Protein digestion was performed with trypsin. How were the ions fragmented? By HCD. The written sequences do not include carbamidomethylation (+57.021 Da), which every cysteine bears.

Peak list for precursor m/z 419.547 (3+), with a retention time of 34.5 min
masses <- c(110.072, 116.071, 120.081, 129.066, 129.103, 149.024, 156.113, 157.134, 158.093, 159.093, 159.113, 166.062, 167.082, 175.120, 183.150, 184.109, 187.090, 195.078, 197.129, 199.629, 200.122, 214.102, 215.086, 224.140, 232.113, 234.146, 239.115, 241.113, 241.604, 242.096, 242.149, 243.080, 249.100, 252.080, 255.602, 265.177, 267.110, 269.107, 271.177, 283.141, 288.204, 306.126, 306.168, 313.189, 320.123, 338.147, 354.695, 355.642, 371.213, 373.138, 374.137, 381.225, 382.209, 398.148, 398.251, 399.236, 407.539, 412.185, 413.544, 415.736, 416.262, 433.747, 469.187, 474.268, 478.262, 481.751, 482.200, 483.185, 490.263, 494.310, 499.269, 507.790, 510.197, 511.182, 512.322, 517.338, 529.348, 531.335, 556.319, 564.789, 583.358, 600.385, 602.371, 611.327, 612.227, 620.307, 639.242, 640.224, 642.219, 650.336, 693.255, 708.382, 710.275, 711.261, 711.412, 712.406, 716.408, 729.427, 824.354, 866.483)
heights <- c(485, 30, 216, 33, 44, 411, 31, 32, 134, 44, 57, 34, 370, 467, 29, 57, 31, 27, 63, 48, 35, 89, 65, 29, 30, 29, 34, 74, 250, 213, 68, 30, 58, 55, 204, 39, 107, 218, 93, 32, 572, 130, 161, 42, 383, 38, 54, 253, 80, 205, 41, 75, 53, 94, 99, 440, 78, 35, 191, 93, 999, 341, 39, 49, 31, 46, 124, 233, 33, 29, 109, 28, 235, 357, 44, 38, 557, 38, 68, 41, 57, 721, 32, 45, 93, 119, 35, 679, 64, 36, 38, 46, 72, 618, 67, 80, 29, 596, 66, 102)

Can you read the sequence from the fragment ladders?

The precursor ion at m/z 419.547 carries charge 3+, so its neutral mass is 1255.619 Da.

Take water plus a proton (19.018) as the start and read the y series from the C-terminus:
y1 175.120: +156.102 = R
y2 288.204: +113.084 = L/I
y3 416.262: +128.058 = Q
y4 529.348: +113.086 = L/I
y5 600.385: +71.037 = A
y6 729.427: +129.042 = E
y7 866.483: +137.056 = H
Taking the last y ion from MH+ leaves 390.14 = unidentified residues

Putting the steps together: <gap 390.14>HEALQLR. This is not a full sequence. Each L may be isoleucine.

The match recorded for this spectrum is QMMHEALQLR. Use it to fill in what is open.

QMM weighs 390.140, for the gap of 390.14.
The peptide's calculated mass is 1255.617 Da.

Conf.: high
Marked peaks: 110.072 -> imm(H); 158.093 -> y1-NH3; 175.120 -> y1; 200.122 -> y3-NH3^2+; 232.113 -> a2; 239.115 -> int. HE-CO; 241.113 -> int. MH-CO; 242.096 -> b2-H2O; 242.149 -> int. LQ; 243.080 -> b2-NH3; 249.100 -> int. HE-H2O; 255.602 -> b4-H2O^2+; 265.177 -> y4^2+; 267.110 -> int. HE; 269.107 -> int. MH; 271.177 -> y2-NH3; 288.204 -> y2; 313.189 -> int. ALQ; 320.123 -> b5-H2O^2+; 338.147 -> int. HEA; 355.642 -> b6-H2O^2+; 373.138 -> b3-H2O; 398.148 -> int. MHE; 398.251 -> y3-H2O; 399.236 -> y3-NH3; 412.185 -> b7-H2O^2+; 413.544 -> p-H2O^3+; 416.262 -> y3; 433.747 -> y7^2+; 469.187 -> int. MHEA; 490.263 -> y8-H2O^2+; 499.269 -> y8^2+; 510.197 -> b4-H2O; 511.182 -> b4-NH3; 512.322 -> y4-NH3; 529.348 -> y4; 564.789 -> y9^2+; 583.358 -> y5-NH3; 600.385 -> y5; 639.242 -> b5-H2O; 640.224 -> b5-NH3; 710.275 -> b6-H2O; 711.261 -> b6-NH3; 711.412 -> y6-H2O; 712.406 -> y6-NH3; 729.427 -> y6; 866.483 -> y7